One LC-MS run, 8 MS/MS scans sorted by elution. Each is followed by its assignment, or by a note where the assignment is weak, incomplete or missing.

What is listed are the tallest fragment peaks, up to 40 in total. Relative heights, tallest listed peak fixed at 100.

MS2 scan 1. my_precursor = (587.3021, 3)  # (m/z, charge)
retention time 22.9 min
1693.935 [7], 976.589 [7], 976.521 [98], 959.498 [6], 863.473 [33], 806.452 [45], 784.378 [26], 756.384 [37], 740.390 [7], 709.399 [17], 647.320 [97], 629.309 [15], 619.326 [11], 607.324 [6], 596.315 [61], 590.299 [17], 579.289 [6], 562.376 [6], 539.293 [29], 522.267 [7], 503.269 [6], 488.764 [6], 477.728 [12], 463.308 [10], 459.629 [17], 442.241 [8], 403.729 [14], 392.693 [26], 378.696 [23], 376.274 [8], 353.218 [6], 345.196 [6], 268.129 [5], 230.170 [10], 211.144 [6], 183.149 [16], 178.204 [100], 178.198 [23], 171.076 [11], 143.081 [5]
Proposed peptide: [+229.1629]-DGTSGHP[+15.9949]GPIGPP[+15.9949]GPR
Confidence in the match: likely, 70%
Runners-up: another sequence or form [unlikely, 30%]
Neutral mass: 1758.884 Da
Peaks accounted for:
1693.935 [7] n/a, 976.589 [7] n/a, 976.521 [98] y10, 959.498 [6] y10-17, 863.473 [33] y9, 806.452 [45] y8, 784.378 [26] b6, 756.384 [37] a6, 740.390 [7] n/a, 709.399 [17] y7, 647.320 [97] b5, 629.309 [15] n/a, 619.326 [11] a5, 607.324 [6] n/a, 596.315 [61] y6, 590.299 [17] b4, 579.289 [6] y6-17, 562.376 [6] n/a, 539.293 [29] y5, 522.267 [7] y5-17, 503.269 [6] b3, 488.764 [6] y10^2, 477.728 [12] b8^2, 463.308 [10] n/a, 459.629 [17] n/a, 442.241 [8] y4, 403.729 [14] y8^2, 392.693 [26] b6^2, 378.696 [23] n/a, 376.274 [8] n/a, 353.218 [6] n/a, 345.196 [6] b1, 268.129 [5] internal-P[+15.9949]GP, 230.170 [10] tag ion, 211.144 [6] internal-PI, 183.149 [16] internal-PI-28, 178.204 [100] n/a, 178.198 [23] n/a, 171.076 [11] internal-P[+15.9949]G, 143.081 [5] internal-P[+15.9949]G-28

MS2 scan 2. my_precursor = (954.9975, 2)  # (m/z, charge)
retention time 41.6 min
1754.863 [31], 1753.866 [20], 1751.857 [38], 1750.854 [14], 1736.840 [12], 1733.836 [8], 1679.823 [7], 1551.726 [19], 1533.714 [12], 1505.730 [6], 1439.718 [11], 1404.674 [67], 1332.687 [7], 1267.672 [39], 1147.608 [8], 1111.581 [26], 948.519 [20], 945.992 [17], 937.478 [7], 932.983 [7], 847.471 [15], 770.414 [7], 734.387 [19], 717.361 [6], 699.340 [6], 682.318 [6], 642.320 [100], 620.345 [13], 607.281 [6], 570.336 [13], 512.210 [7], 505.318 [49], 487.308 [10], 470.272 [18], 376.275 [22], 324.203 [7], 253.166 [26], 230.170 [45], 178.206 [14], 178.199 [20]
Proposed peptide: LRAEGDGVYTLNDEK[+229.1629]
Confidence in the match: confident, 99%
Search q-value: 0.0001 | Neutral mass: 1907.980 Da
Peaks accounted for:
1754.863 [31] n/a, 1753.866 [20] n/a, 1751.857 [38] n/a, 1750.854 [14] n/a, 1736.840 [12] n/a, 1733.836 [8] n/a, 1679.823 [7] n/a, 1551.726 [19] y12-17, 1533.714 [12] b14, 1505.730 [6] a14, 1439.718 [11] y11, 1404.674 [67] b13, 1332.687 [7] n/a, 1267.672 [39] y9, 1147.608 [8] n/a, 1111.581 [26] y7, 948.519 [20] y6, 945.992 [17] p-18^2, 937.478 [7] n/a, 932.983 [7] n/a, 847.471 [15] y5, 770.414 [7] n/a, 734.387 [19] y4, 717.361 [6] y4-17, 699.340 [6] b7, 682.318 [6] b7-17, 642.320 [100] b6, 620.345 [13] y3, 607.281 [6] n/a, 570.336 [13] n/a, 512.210 [7] n/a, 505.318 [49] y2, 487.308 [10] y2-18, 470.272 [18] b4, 376.275 [22] y1, 324.203 [7] b3-17, 253.166 [26] b2-17, 230.170 [45] tag ion, 178.206 [14] n/a, 178.199 [20] n/a

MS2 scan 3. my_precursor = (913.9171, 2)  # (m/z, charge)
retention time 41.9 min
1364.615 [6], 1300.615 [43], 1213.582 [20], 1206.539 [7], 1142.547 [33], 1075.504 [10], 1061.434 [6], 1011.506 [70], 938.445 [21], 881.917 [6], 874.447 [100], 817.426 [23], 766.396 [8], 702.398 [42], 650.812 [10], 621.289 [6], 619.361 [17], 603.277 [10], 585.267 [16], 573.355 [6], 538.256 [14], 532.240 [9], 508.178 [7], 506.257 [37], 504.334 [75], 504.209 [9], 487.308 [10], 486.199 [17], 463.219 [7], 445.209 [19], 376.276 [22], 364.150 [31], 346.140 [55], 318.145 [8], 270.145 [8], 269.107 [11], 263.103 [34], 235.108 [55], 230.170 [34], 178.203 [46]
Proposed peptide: DFTVSAMHGDM[+15.9949]DQK[+229.1629]
Confidence in the match: confident, 99%
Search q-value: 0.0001 | Neutral mass: 1825.820 Da
Peaks accounted for:
1364.615 [6] y10, 1300.615 [43] y10-64, 1213.582 [20] y9-64, 1206.539 [7] y8, 1142.547 [33] y8-64, 1075.504 [10] y7, 1061.434 [6] b10, 1011.506 [70] y7-64, 938.445 [21] y6, 881.917 [6] p-64^2, 874.447 [100] y6-64, 817.426 [23] y5-64, 766.396 [8] y4, 702.398 [42] y4-64, 650.812 [10] n/a, 621.289 [6] b6, 619.361 [17] y3, 603.277 [10] b6-18, 585.267 [16] n/a, 573.355 [6] n/a, 538.256 [14] y7^2, 532.240 [9] b5-18, 508.178 [7] n/a, 506.257 [37] y7-64^2, 504.334 [75] y2, 504.209 [9] n/a, 487.308 [10] y2-17, 486.199 [17] n/a, 463.219 [7] b4, 445.209 [19] b4-18, 376.276 [22] y1, 364.150 [31] b3, 346.140 [55] b3-18, 318.145 [8] n/a, 270.145 [8] n/a, 269.107 [11] internal-MH, 263.103 [34] b2, 235.108 [55] a2, 230.170 [34] tag ion, 178.203 [46] n/a

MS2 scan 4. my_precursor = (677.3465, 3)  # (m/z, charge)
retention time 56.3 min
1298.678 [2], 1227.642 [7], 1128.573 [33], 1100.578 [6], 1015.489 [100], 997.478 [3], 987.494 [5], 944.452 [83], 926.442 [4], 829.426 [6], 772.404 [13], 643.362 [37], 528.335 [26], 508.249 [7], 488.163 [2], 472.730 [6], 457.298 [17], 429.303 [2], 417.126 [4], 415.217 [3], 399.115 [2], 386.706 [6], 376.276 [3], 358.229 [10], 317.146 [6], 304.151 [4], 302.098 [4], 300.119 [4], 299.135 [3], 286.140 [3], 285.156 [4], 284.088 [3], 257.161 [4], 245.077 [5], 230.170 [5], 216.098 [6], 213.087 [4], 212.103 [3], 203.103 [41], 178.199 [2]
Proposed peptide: [+229.1629]-QVADEGDALVAGGVSQTPS
Confidence in the match: confident, 99%
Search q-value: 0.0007 | Neutral mass: 2029.018 Da | Cleavage: one end was not made by the enzyme
Peaks accounted for:
1298.678 [2] b11, 1227.642 [7] b10, 1128.573 [33] b9, 1100.578 [6] a9, 1015.489 [100] b8, 997.478 [3] b8-18, 987.494 [5] a8, 944.452 [83] b7, 926.442 [4] b7-18, 829.426 [6] b6, 772.404 [13] b5, 643.362 [37] b4, 528.335 [26] b3, 508.249 [7] n/a, 488.163 [2] n/a, 472.730 [6] n/a, 457.298 [17] b2, 429.303 [2] a2, 417.126 [4] internal-DEGD, 415.217 [3] n/a, 399.115 [2] n/a, 386.706 [6] n/a, 376.276 [3] n/a, 358.229 [10] b1, 317.146 [6] internal-SQT, 304.151 [4] y3, 302.098 [4] internal-DEG, 300.119 [4] n/a, 299.135 [3] internal-SQT-18, 286.140 [3] y3-18, 285.156 [4] internal-VAGG, 284.088 [3] internal-DEG-18, 257.161 [4] n/a, 245.077 [5] internal-DE, 230.170 [5] tag ion, 216.098 [6] internal-SQ, 213.087 [4] n/a, 212.103 [3] n/a, 203.103 [41] y2, 178.199 [2] n/a

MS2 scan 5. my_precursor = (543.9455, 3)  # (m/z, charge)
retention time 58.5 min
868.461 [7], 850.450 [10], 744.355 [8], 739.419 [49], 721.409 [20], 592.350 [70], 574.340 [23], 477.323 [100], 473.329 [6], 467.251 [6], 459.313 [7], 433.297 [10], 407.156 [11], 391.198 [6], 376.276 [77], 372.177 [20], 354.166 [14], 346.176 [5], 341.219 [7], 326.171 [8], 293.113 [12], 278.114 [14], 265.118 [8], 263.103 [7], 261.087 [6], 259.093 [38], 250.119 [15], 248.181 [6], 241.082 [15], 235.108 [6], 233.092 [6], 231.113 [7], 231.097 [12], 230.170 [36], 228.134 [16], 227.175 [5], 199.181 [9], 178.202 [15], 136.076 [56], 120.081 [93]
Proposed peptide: EEIINYEFDTK[+229.1629]
Confidence in the match: confident, 99%
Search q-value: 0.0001 | Neutral mass: 1628.815 Da
Peaks accounted for:
868.461 [7] y5, 850.450 [10] y5-18, 744.355 [8] b6-18, 739.419 [49] y4, 721.409 [20] y4-18, 592.350 [70] y3, 574.340 [23] y3-18, 477.323 [100] y2, 473.329 [6] n/a, 467.251 [6] b4-18, 459.313 [7] y2-18, 433.297 [10] n/a, 407.156 [11] internal-NYE, 391.198 [6] internal-INY, 376.276 [77] y1, 372.177 [20] b3, 354.166 [14] b3-18, 346.176 [5] n/a, 341.219 [7] internal-IIN, 326.171 [8] n/a, 293.113 [12] internal-YE, 278.114 [14] internal-NY, 265.118 [8] internal-YE-28, 263.103 [7] internal-FD, 261.087 [6] n/a, 259.093 [38] b2, 250.119 [15] internal-NY-28, 248.181 [6] n/a, 241.082 [15] b2-18, 235.108 [6] internal-FD-28, 233.092 [6] n/a, 231.113 [7] n/a, 231.097 [12] a2, 230.170 [36] tag ion, 228.134 [16] internal-IN, 227.175 [5] internal-II, 199.181 [9] internal-II-28, 178.202 [15] n/a, 136.076 [56] immonium Y, 120.081 [93] immonium F

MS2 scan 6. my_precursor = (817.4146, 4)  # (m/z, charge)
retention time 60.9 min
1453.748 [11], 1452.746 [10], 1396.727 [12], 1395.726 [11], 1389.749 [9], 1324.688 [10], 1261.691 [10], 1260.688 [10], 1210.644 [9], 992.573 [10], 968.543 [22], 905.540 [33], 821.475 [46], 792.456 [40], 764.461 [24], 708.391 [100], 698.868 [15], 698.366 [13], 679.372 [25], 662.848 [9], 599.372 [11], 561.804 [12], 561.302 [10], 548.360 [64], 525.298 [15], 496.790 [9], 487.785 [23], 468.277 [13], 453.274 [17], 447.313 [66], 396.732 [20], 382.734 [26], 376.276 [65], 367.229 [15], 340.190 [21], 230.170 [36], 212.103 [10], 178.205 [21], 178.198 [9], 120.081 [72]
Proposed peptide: [+229.1629]-HTGPGILSM[+15.9949]ANAGPNTN[+0.9840]GSQFFIC[+57.0215]TAK[+229.1629]
Confidence in the match: likely, 80%
Runners-up: [+229.1629]-HTGPGILSM[+15.9949]ANAGPN[+0.9840]TNGSQFFIC[+57.0215]TAK[+229.1629] [unlikely, 15%]
Neutral mass: 3265.629 Da
Peaks accounted for, assuming the first:
1453.748 [11] b13 13C, 1452.746 [10] b13, 1396.727 [12] b12 13C, 1395.726 [11] b12, 1389.749 [9] n/a, 1324.688 [10] b11, 1261.691 [10] b11-64 13C, 1260.688 [10] b11-64, 1210.644 [9] b10, 992.573 [10] b8, 968.543 [22] y6, 905.540 [33] b7, 821.475 [46] y5, 792.456 [40] b6, 764.461 [24] a6, 708.391 [100] y4, 698.868 [15] b12^2 13C, 698.366 [13] b12^2, 679.372 [25] b5, 662.848 [9] b11^2, 599.372 [11] n/a, 561.804 [12] b9-18^2 13C, 561.302 [10] b9-18^2, 548.360 [64] y3, 525.298 [15] b3, 496.790 [9] b8^2, 487.785 [23] b8-18^2, 468.277 [13] b2, 453.274 [17] b7^2, 447.313 [66] y2, 396.732 [20] b6^2, 382.734 [26] n/a, 376.276 [65] y1, 367.229 [15] b1, 340.190 [21] b5^2, 230.170 [36] tag ion, 212.103 [10] internal-PN, 178.205 [21] n/a, 178.198 [9] n/a, 120.081 [72] immonium F

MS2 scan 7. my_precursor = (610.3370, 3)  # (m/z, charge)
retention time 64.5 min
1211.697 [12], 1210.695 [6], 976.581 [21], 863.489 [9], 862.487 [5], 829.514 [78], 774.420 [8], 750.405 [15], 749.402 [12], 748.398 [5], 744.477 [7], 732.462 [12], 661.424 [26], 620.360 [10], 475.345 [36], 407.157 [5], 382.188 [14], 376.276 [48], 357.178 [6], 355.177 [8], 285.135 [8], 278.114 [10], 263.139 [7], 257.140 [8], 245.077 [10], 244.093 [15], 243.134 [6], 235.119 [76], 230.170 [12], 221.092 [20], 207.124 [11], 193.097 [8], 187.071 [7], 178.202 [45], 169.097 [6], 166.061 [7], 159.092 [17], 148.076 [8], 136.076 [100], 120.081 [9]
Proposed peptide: YGGELVPHFPAWVK[+229.1629]
Confidence in the match: confident, 99%
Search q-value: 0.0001 | Neutral mass: 1827.989 Da
Peaks accounted for:
1211.697 [12] n/a, 1210.695 [6] y8, 976.581 [21] y6, 863.489 [9] n/a, 862.487 [5] n/a, 829.514 [78] y5, 774.420 [8] n/a, 750.405 [15] n/a, 749.402 [12] n/a, 748.398 [5] n/a, 744.477 [7] n/a, 732.462 [12] y4, 661.424 [26] y3, 620.360 [10] n/a, 475.345 [36] y2, 407.157 [5] b4, 382.188 [14] internal-PHF, 376.276 [48] y1, 357.178 [6] internal-GGEL, 355.177 [8] internal-PAW, 285.135 [8] internal-HF, 278.114 [10] b3, 263.139 [7] n/a, 257.140 [8] internal-HF-28, 245.077 [10] n/a, 244.093 [15] internal-GGE, 243.134 [6] internal-EL, 235.119 [76] internal-PH, 230.170 [12] tag ion, 221.092 [20] b2, 207.124 [11] internal-PH-28, 193.097 [8] a2, 187.071 [7] internal-GE, 178.202 [45] n/a, 169.097 [6] internal-PA, 166.061 [7] n/a, 159.092 [17] immonium W, 148.076 [8] n/a, 136.076 [100] immonium Y, 120.081 [9] immonium F

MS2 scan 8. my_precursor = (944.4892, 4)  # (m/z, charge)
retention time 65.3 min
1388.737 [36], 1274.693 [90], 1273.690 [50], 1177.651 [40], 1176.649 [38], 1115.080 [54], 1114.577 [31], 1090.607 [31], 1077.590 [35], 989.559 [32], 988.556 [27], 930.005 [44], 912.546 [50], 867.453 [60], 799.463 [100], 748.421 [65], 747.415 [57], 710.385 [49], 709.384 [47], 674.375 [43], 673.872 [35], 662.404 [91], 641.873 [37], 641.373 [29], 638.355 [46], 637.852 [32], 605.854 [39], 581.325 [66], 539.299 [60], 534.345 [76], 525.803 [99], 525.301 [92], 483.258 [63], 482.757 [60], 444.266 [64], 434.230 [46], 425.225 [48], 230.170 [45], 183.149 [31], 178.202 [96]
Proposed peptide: [+229.1629]-VDHQTGPIVWGEPGTN[+0.9840]GQHAFYQLIHQGTK[+229.1629]
Confidence in the match: probable, 85%
Runners-up: another sequence or form [unlikely, 15%]
Neutral mass: 3773.928 Da
Peaks accounted for:
1388.737 [36] n/a, 1274.693 [90] n/a, 1273.690 [50] n/a, 1177.651 [40] b9 13C, 1176.649 [38] b9, 1115.080 [54] n/a, 1114.577 [31] n/a, 1090.607 [31] n/a, 1077.590 [35] b8, 989.559 [32] n/a, 988.556 [27] n/a, 930.005 [44] n/a, 912.546 [50] y6, 867.453 [60] b6, 799.463 [100] y5, 748.421 [65] n/a, 747.415 [57] n/a, 710.385 [49] b11^2, 709.384 [47] b4, 674.375 [43] n/a, 673.872 [35] n/a, 662.404 [91] y4, 641.873 [37] n/a, 641.373 [29] n/a, 638.355 [46] n/a, 637.852 [32] n/a, 605.854 [39] n/a, 581.325 [66] b3, 539.299 [60] b8^2, 534.345 [76] y3, 525.803 [99] n/a, 525.301 [92] n/a, 483.258 [63] b7^2 13C, 482.757 [60] b7^2, 444.266 [64] b2, 434.230 [46] b6^2, 425.225 [48] b6-18^2, 230.170 [45] tag ion, 183.149 [31] n/a, 178.202 [96] n/a

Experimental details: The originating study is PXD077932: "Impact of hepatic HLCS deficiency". The biological material was derived from Mus musculus. Study of how liver-specific loss of the biotin ligase Hlcs, which removes all biotin-dependent carboxylation, changes the liver proteome. Livers of 24 h fasted Hlcs floxed mice injected with eGFP (control) or iCre virus were pooled in one TMT 10-plex set and fractionated into 24 fractions. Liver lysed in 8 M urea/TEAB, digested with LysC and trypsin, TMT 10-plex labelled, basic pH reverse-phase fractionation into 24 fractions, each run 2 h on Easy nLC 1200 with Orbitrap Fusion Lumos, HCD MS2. Sample details: run type: fraction series; material: liver; genotype: Hlcs floxed; time: 24 h fasted; tmt mix: eGFP-injected control and iCre-injected Hlcs liver knockout; fraction: 8. Peptides were produced with trypsin as the protease. Fragmentation by HCD; spectra measured on Orbitrap Fusion Lumos.